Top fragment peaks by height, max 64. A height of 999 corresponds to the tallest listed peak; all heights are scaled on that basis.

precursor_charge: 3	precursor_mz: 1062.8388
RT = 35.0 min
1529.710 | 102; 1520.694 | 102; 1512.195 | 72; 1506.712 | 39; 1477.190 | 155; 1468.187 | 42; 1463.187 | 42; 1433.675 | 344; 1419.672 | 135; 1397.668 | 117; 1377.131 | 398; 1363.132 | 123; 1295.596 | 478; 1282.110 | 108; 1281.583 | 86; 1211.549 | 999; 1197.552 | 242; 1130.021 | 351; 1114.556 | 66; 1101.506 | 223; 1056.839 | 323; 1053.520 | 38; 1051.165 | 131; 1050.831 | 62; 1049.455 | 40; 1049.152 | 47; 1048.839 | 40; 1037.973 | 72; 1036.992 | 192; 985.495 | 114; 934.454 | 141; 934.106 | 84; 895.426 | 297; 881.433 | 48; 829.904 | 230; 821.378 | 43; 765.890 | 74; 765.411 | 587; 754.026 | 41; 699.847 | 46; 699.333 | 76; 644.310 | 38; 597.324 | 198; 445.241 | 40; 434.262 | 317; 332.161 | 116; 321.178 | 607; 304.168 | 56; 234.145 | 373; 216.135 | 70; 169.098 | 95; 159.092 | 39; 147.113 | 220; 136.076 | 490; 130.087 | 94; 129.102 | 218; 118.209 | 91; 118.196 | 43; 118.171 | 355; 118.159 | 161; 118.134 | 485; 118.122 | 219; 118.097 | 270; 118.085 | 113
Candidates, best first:
- WAEAMREISGRLEEMPGEEGYPAYLSSK (confidence 90%)
Matched intensity: 69%
Cleavages seen: 12 of 27
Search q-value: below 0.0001
Organism: Methanococcus maripaludis
Neutral mass: 3185.495 Da
Residues whose order the peaks leave open: W1-R11, L12-E14, P16-E18, P22-A23
Interpreted peaks:
129.102	y(1)-H2O
130.087	y(1)-NH3
136.076	immonium Y
147.113	y(1)
159.092	immonium W
169.098	PA internal
216.135	y(2)-H2O
234.145	y(2)
321.178	y(3)
332.161	YPA internal
434.262	y(4)
597.324	y(5)
644.310	b(11)²⁺
699.333	y(13)²⁺
765.411	y(7)
821.378	b(14)-NH3²⁺
829.904	b(14)²⁺
895.426	b(15)²⁺
985.495	y(9)
1036.992	b(18)²⁺
1056.839	parent-H2O³⁺
1101.506	b(19)²⁺
1114.556	y(10)
1130.021	b(20)²⁺
1211.549	b(21)²⁺
1295.596	b(23)²⁺
1377.131	b(24)²⁺
1397.668	y(13)
1433.675	b(25)²⁺
1468.187	b(26)-H2O²⁺
1477.190	b(26)²⁺
1512.195	b(27)-NH3²⁺
1520.694	b(27)²⁺

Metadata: Species listed for the study: Nitratidesulfovibrio vulgaris str. Hildenborough and Methanococcus maripaludis S2. Experimental condition: treatment: monoculture; material: whole cells; medium: CCMA medium, anaerobic, 37 °C; time: stationary phase. Cleavage enzyme: trypsin. The peptide ions were fragmented by HCD; the mass spectrometer was Orbitrap Exploris 480.